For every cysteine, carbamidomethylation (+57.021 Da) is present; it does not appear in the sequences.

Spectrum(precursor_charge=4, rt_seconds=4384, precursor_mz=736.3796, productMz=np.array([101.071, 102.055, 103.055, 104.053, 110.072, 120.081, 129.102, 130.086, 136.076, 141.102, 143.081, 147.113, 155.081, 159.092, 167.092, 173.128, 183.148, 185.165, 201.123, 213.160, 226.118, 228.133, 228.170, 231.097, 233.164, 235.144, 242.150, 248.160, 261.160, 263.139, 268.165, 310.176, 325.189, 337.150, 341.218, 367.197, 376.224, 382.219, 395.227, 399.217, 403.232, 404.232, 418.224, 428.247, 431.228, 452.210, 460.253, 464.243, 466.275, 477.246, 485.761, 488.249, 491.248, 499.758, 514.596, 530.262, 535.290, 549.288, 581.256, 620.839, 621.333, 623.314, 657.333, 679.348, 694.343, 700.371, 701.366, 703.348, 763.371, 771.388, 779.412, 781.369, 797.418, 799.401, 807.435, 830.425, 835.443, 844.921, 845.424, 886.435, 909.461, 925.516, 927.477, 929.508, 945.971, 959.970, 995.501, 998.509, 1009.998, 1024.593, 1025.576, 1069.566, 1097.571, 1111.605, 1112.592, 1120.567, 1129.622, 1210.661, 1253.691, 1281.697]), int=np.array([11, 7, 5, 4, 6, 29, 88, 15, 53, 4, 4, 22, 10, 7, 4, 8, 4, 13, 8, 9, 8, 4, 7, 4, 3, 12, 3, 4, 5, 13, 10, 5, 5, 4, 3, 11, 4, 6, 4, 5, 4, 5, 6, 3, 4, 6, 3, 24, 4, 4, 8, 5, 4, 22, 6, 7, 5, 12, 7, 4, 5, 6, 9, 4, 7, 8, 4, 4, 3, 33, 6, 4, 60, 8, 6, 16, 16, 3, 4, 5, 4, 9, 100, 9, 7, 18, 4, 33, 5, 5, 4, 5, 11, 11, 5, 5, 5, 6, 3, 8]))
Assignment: VRGHRPGTHWEIDFTEVKPGLYGYK
Confidence in the match: 99%
Error: -3.2 ppm
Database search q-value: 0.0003
Precursor neutral mass: 2941.489 Da
Annotated peaks: 147.113 -> y1; 310.176 -> y2; 367.197 -> y3; 530.262 -> y4; 700.371 -> y6; 797.418 -> y7; 399.217 -> y7²⁺; 925.516 -> y8; 1024.593 -> y9; 701.366 -> y12²⁺; 1120.567 -> y19²⁺; 235.144 -> b6³⁺; 657.333 -> b11²⁺; 771.388 -> b13²⁺; 514.596 -> b13³⁺; 844.921 -> b14²⁺; 959.970 -> b16²⁺; 129.102 -> y1-H2O; 130.086 -> y1-NH3; 120.081 -> b2-NH3²⁺; 886.435 -> b15-H2O²⁺; 268.165 -> int(PGL); 431.228 -> int(PGLY); 488.249 -> int(PGLYG); 102.055 -> imm(E); 110.072 -> imm(H); 136.076 -> imm(Y); 159.092 -> imm(W); 845.424 -> b14²⁺ iso1

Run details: Organisms in this study: Homo sapiens and Mus musculus. The sample: strain: Pan02 (pancreatic cancer cell line); material: exosomes from cell culture supernatant; extract: sequential ultracentrifugation, tryptic digest. Digested with trypsin. Fragmented using HCD.